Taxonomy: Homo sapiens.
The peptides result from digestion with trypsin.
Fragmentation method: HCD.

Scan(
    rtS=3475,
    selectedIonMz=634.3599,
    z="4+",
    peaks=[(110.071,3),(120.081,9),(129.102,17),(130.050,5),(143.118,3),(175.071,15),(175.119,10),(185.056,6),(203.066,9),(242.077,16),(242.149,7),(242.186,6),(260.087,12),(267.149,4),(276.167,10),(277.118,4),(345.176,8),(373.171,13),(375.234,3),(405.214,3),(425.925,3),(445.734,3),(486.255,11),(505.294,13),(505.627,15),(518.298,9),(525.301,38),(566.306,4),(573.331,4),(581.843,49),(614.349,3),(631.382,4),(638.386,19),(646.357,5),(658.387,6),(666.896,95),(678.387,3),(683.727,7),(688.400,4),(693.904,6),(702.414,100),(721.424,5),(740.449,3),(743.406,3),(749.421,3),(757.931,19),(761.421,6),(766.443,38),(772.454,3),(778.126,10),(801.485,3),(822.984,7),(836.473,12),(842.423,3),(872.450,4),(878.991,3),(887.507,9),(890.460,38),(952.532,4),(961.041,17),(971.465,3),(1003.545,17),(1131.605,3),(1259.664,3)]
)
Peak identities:
y1+ +R 175.119
y3+ +TV 375.234
y7+ 836.473
y9++ +GR 525.301
y10++ +L 581.843
y11++ +L 638.386
y11+++ 425.925
y12++ +G 666.896
y13++ +A 702.414
y14++ +Q 766.443
y15++ +I 822.984
y16++ +E 887.507
y17++ +F 961.041
y18+++ +K 683.727
y19+++ +L 721.424
y21+++ +GL 778.126
b2+ +DS 203.066
b3+ +G 260.087
b4+ +L 373.171
b5+ +L 486.255
b6+ +K 614.349
b7+ +F 761.421
b8+ +E 890.460
b8++ 445.734
b9+ +I 1003.545
b10+ +Q 1131.605
b10++ 566.306
b12+ +AG 1259.664
y10-NH3++ 573.331
y12-NH3++ 658.387
y13-NH3++ 693.904
y14-NH3++ 757.931
y16-NH3++ 878.991
y17-NH3++ 952.532
b2-H2O+ 185.056
b3-H2O+ 242.077
b8-H2O+ 872.450
a2+ 175.071
a4+ 345.176
internal IQ 242.149
internal LK 242.186
internal FE 277.118
internal KFE 405.214
internal LKFE 518.298
imm(H) 110.071
imm(F) 120.081
Match: DSGLLKFEIQAGLLGRPINHTVR
How sure: secure, 99%
Next best: nothing close
Molecular formula: C113H188N34O32; Calculated mass: 2533.4129 Da; Share of listed intensity explained: 87%; Backbone bonds with an ion: 16 of 22; From protein: DET1 homolog (DET1, Q7L5Y6); Measured neutral mass: 2533.410 Da